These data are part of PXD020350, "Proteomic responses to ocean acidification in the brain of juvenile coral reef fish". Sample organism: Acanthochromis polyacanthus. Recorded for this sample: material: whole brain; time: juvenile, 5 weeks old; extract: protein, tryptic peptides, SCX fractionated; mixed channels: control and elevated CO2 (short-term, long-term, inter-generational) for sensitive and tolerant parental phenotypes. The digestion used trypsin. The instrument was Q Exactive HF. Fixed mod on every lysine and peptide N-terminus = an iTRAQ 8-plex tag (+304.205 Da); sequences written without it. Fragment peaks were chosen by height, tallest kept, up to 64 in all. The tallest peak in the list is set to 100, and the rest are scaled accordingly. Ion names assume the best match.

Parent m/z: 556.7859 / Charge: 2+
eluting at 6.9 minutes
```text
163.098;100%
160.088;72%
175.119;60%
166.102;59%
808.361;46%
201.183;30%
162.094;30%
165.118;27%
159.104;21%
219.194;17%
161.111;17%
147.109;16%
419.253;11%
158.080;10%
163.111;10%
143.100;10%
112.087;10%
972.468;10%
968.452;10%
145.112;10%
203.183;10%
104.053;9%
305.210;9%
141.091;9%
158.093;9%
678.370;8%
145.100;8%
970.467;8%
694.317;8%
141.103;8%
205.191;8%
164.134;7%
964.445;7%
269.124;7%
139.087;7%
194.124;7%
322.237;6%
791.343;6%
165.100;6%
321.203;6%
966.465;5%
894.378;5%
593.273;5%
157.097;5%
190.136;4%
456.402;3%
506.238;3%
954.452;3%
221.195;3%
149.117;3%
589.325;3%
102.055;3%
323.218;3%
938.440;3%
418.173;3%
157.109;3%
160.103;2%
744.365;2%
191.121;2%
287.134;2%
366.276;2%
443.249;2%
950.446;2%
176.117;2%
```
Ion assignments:
mz,ion
175.119,y1 +R
506.238,y4 +AME
593.273,y5 +S
694.317,y6 +T
419.253,b1 +N
678.370,b4 +TSA
938.440,b6 +ME
157.109,y1-H2O
158.093,y1-NH3
287.134,y2-NH3
418.173,y3-NH3
589.325,b3-H2O
102.055,imm(E)
104.053,imm(M)
112.087,imm(R-NH3)
305.210,tag ion
Candidate: NTSAMER
Estimated confidence: very strong
PTMs: only the fixed ones
Mass error: -2.3 ppm
Share of listed intensity explained: 19%
Cleavages seen: 5 of 6
Measured neutral mass: 1111.557 Da
Residues whose order the peaks leave open: M5-E6